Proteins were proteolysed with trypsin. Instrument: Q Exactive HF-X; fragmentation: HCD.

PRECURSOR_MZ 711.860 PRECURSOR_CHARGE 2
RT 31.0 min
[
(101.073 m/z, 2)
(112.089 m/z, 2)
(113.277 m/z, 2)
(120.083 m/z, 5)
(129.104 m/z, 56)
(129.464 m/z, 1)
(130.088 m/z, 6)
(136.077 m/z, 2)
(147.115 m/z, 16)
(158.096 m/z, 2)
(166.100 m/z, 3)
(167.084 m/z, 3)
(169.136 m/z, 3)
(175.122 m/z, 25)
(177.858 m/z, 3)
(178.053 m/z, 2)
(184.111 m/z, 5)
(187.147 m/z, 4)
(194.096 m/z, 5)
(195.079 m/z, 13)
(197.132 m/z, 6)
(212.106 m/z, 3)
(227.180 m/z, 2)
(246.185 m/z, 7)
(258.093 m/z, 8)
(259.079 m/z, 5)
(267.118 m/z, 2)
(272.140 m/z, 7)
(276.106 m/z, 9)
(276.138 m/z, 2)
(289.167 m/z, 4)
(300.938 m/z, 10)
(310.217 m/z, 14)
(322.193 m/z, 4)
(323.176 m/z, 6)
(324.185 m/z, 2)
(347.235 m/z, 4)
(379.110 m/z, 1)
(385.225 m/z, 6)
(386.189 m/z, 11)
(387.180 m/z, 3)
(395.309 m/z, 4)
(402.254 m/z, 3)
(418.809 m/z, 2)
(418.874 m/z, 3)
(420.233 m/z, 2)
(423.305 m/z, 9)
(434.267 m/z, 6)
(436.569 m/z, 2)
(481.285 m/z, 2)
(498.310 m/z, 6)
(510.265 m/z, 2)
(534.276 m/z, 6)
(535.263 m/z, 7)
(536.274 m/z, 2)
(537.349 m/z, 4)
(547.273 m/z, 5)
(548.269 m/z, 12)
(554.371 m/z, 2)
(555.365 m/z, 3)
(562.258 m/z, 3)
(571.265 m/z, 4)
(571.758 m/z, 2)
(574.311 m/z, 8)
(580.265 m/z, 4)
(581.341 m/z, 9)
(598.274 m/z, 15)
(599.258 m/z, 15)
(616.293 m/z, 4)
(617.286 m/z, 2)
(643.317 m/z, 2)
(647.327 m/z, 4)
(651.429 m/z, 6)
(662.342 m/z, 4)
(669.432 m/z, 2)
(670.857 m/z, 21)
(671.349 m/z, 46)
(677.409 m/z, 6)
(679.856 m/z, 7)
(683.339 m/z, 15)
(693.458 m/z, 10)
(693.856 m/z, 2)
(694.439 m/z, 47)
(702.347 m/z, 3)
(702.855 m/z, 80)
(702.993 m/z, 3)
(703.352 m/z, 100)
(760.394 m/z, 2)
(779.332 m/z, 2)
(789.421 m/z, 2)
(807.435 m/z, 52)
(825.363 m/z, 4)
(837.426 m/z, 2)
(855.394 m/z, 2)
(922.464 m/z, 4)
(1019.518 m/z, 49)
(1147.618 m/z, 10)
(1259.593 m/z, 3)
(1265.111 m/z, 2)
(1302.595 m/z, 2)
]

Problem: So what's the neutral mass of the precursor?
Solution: The neutral mass is 1421.705 Da, from (m/z − 1.00728) × 2.

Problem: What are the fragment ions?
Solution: 703.352 parent-NH3^2, 702.855 parent-H2O^2, 129.104 y1-H2O, 807.435 y7, 1019.518 y9, 147.115 y1, 599.258 b5-NH3, 598.274 b5-H2O, 386.189 b3-H2O, 1147.618 y10, 581.341 y5, 276.106 b2, 574.311 y10^2, 258.093 b2-H2O, 246.185 y2, 130.088 y1-NH3, 434.267 y4, 259.079 b2-NH3, 120.083 immonium F, 347.235 y3, 616.293 b5, 580.265 b10-H2O^2, 825.363 b7-NH3, 922.464 y8, 562.258 int PEFST, 1259.593 b11-NH3, 212.106 b2-CH4SO, 387.180 b3-NH3, 789.421 y7-H2O, 101.073 a1, 510.265 y9^2

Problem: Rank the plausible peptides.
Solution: QM(+15.99)KPDPEFSTVK (confidence 99%)

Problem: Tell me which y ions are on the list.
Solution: y1, y2, y3, y4, y5, y7, y8, y9 and y10.

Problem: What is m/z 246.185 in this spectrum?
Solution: m/z 246.185 = y2; the last 2 residues (VK), charge 1+.

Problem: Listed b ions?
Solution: b2 and b5.

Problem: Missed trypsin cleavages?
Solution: The peptide contains none.